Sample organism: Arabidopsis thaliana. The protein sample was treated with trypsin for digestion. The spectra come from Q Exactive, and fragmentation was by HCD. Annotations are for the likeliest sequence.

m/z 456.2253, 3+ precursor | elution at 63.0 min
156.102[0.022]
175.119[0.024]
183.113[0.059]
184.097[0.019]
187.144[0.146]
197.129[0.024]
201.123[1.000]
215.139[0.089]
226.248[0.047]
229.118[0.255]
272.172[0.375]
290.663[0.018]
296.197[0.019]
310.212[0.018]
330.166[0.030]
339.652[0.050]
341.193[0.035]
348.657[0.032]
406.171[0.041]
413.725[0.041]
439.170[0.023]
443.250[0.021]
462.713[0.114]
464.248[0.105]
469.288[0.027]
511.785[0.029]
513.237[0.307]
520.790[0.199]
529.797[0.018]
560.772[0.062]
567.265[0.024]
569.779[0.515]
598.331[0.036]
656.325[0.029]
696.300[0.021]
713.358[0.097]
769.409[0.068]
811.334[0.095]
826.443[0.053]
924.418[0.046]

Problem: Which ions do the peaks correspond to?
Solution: 201.12 -> a2, 569.78 -> y9^2, 272.17 -> y2, 513.24 -> y8^2, 229.12 -> b2, 520.79 -> y9-98^2, 187.14 -> LT-28 internal, 462.71 -> y7^2, 464.25 -> y8-98^2, 713.36 -> y6-98, 811.33 -> y6, 215.14 -> LT internal, 560.77 -> y9-18^2, 826.44 -> y7-98, 339.65 -> y5-18^2, 924.42 -> y7, 406.17 -> y6^2, 413.73 -> y7-98^2, 598.33 -> y5-98, 341.19 -> y3-98, 348.66 -> y5^2, 330.17 -> TLD internal, 469.29 -> y4-98, 567.27 -> y4, 175.12 -> y1, 197.13 -> LT-18 internal, 439.17 -> y3, 443.25 -> b4, 696.30 -> y5

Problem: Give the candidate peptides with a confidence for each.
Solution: DLLTLDEKS[+79.9663]PR
Estimated confidence: very strong, 99%

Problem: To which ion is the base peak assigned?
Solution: m/z 201.123 represents a2, namely the first 2 residues (DL), charge 1+, minus CO.

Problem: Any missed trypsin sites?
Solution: 1 altogether: after K8.

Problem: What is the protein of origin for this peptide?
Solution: Small ribosomal subunit protein uS4z (RPS9B, Q9LXG1), residues 60 to 70 (not unique: other genes encoding it, 1).

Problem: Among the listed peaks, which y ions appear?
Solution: y1, y2, y3, y4, y5, y6, y7, y8 and y9.